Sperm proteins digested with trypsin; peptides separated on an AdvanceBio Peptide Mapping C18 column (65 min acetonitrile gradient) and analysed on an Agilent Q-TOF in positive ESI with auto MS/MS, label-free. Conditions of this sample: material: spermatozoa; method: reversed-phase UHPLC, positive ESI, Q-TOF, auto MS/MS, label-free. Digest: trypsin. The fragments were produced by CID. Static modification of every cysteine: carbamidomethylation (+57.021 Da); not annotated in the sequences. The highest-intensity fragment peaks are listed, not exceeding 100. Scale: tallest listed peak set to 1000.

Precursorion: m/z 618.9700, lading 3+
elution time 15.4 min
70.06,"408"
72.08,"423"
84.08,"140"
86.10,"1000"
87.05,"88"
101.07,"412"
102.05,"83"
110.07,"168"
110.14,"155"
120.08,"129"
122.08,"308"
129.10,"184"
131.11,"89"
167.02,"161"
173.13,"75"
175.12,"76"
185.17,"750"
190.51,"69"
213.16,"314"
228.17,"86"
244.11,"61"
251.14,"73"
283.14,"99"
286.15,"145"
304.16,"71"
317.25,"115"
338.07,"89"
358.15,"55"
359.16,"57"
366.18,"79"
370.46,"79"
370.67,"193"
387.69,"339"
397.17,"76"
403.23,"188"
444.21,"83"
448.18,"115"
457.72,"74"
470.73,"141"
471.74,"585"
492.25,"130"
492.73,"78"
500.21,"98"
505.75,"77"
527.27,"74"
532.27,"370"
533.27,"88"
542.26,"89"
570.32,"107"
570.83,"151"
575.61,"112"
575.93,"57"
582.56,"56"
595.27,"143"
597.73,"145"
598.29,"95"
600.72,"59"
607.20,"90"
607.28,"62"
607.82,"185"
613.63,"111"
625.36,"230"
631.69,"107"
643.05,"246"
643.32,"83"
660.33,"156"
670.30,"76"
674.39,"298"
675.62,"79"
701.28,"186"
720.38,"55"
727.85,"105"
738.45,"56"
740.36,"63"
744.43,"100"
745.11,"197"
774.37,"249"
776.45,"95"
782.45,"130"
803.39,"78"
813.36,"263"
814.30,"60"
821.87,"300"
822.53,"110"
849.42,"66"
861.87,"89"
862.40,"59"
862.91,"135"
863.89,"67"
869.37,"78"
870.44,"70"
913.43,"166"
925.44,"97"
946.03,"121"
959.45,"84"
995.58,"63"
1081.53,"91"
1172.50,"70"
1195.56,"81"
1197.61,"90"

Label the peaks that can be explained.
175.12 y1; 304.16 y2; 403.23 y3; 532.27 y4; 660.33 y5; 774.37 y6; 387.69 y6++; 471.74 y8++; 1172.50 y10; 643.32 y11++; 740.36 y13++; 821.87 y14++; 213.16 b2; 913.43 b8; 505.75 b9++; 1081.53 b10; 1195.56 b11; 598.29 b11++; 286.15 y2-H2O; 925.44 y8-NH3; 813.36 y14-NH3++; 862.40 y15-H2O++; 862.91 y15-NH3++; 185.17 a2; 283.14 int PAN; 358.15 int YGH; 366.18 int HLD; 70.06 Imm-P; 72.08 Imm-V; 86.10 Imm-L/I; 87.05 Imm-N; 101.07 Imm-Q; 110.07 Imm-H

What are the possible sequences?
IVYGHLDDPANQEVER (confident, 99%)

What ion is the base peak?
For m/z 86.10, the assignment is Imm-L/I: the immonium ion of leucine or isoleucine.